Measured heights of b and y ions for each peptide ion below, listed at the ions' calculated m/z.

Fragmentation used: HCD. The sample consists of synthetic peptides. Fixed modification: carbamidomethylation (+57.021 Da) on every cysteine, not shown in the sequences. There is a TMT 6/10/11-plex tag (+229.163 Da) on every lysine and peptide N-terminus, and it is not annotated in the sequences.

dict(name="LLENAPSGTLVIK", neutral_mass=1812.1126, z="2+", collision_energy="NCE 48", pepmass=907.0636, masses=np.array([343.254, 376.276, 456.338, 489.360, 585.381, 588.428, 699.424, 701.512, 770.461, 859.581, 946.613, 954.546, 1011.567, 1043.666, 1112.615]), heights=np.array([100, 41, 44, 25, 47, 9, 42, 3, 17, 2, 1, 1, 1, 3, 1]), annotation=["b1", "y1", "b2", "y2", "b3", "y3", "b4", "y4", "b5", "y6", "y7", "b7", "b8", "y8", "b9"])

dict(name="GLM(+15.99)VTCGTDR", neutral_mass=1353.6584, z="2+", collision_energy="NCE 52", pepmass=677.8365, masses=np.array([175.119, 287.192, 290.146, 391.194, 400.276, 448.215, 547.311, 608.246, 709.293, 808.362]), heights=np.array([100, 59, 13, 3, 55, 15, 7, 20, 4, 5]), annotation=["y1", "b1", "y2", "y3", "b2", "y4", "b3", "y5", "y6", "y7"])

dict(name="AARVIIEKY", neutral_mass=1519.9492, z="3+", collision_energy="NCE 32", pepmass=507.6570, masses=np.array([182.081, 264.676, 301.207, 314.211, 370.753, 372.244, 427.295, 491.816, 539.339, 610.882, 668.382, 740.498, 781.466, 853.582, 894.550, 982.625, 993.618]), heights=np.array([11, 45, 4, 6, 10, 5, 5, 39, 57, 8, 100, 4, 75, 5, 22, 7, 16]), annotation=["y1", "b3 2+", "b1", "b4 2+", "b5 2+", "b2", "b6 2+", "b7 2+", "y2", "y8 2+", "y3", "b5", "y4", "b6", "y5", "b7", "y6"])

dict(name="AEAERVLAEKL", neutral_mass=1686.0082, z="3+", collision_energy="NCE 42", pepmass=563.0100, masses=np.array([132.102, 245.184, 301.207, 393.719, 430.250, 443.253, 489.360, 499.795, 501.287, 529.350, 535.314, 599.835, 618.402, 629.390, 630.330, 689.440, 693.911, 786.431, 802.524, 901.592, 998.583, 1069.620, 1198.663]), heights=np.array([8, 3, 30, 62, 58, 8, 63, 10, 68, 32, 12, 28, 52, 28, 48, 100, 18, 3, 52, 28, 2, 3, 8]), annotation=["y1", "y2 2+", "b1", "b5 2+", "b2", "b6 2+", "y2", "b7 2+", "b3", "y7 2+", "b8 2+", "b9 2+", "y3", "y9 2+", "b4", "y4", "y10 2+", "b5", "y5", "y6", "b7", "b8", "b9"])

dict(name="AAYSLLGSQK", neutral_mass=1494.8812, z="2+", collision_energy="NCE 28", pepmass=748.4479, masses=np.array([301.207, 372.244, 376.276, 504.334, 535.308, 591.366, 622.340, 648.388, 735.424, 761.472, 848.508, 874.556, 905.529, 961.588, 992.561, 1120.620, 1124.651, 1195.688]), heights=np.array([52, 57, 39, 19, 51, 29, 38, 100, 72, 58, 62, 28, 21, 45, 14, 11, 31, 31]), annotation=["b1", "b2", "y1", "y2", "b3", "y3", "b4", "y4", "b5", "y5", "b6", "y6", "b7", "y7", "b8", "b9", "y8", "y9"])

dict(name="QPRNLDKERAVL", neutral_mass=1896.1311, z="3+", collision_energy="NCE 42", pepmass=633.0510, masses=np.array([132.102, 231.170, 306.195, 358.229, 363.216, 458.309, 472.808, 477.272, 530.322, 587.351, 720.422, 725.426, 770.462, 944.609, 953.537, 1286.763]), heights=np.array([3, 9, 22, 100, 6, 28, 69, 75, 6, 12, 16, 12, 22, 34, 41, 6]), annotation=["y1", "y2", "b3 2+", "b1", "b4 2+", "y4", "y6 2+", "b6 2+", "y7 2+", "y5", "b8 2+", "b4", "y11 2+", "y6", "b6", "y9"])